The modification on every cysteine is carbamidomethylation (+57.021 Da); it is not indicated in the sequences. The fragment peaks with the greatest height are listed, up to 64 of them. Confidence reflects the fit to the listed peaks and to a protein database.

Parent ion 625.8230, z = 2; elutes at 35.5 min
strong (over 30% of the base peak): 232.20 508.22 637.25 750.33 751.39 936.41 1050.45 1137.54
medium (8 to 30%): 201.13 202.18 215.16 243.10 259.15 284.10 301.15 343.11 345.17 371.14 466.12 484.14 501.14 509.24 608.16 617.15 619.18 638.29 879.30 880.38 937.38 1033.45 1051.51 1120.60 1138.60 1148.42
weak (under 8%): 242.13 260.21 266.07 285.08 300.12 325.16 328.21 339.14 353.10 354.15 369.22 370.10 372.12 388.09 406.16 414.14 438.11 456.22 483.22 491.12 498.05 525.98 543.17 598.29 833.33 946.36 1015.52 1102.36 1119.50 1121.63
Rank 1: LSNGELEYLGR
Certainty: 0.99
Elemental formula: C54H87N15O19
Calculated mass: 1249.6303 Da
Mass error: +0.9 ppm
Share of listed intensity explained: 71%
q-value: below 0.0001
From protein: Plipastatin synthase subunit B (ppsB, P39846)
Position in protein: 1885-1895
Neutral mass: 1249.631 Da
Order not shown by the fragments: G10-R11
Fragment matches: 232.20 [y_2], 345.17 [y_3], 508.22 [y_4], 637.25 [y_5], 750.33 [y_6], 879.30 [y_7], 936.41 [y_8], 1050.45 [y_9], 1137.54 [y_10], 201.13 [b_2], 372.12 [b_4], 501.14 [b_5], 328.21 [y_3-NH3], 491.12 [y_4-NH3], 619.18 [y_5-H2O], 1033.45 [y_9-NH3], 1119.50 [y_10-H2O], 483.22 [b_5-H2O], 484.14 [b_5-NH3], 509.24 [y_4 iso1], 638.29 [y_5 iso1], 751.39 [y_6 iso1], 880.38 [y_7 iso1], 937.38 [y_8 iso1], 1051.51 [y_9 iso1], 1138.60 [y_10 iso1]

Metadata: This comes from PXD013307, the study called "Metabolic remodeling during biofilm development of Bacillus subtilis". The sample under study is from Bacillus subtilis subsp. subtilis NCIB 3610 = ATCC 6051 = DSM 10. The protease used was trypsin. Ions fragmented via HCD. Fragments were measured at unit resolution, so match them within 0.5 m/z.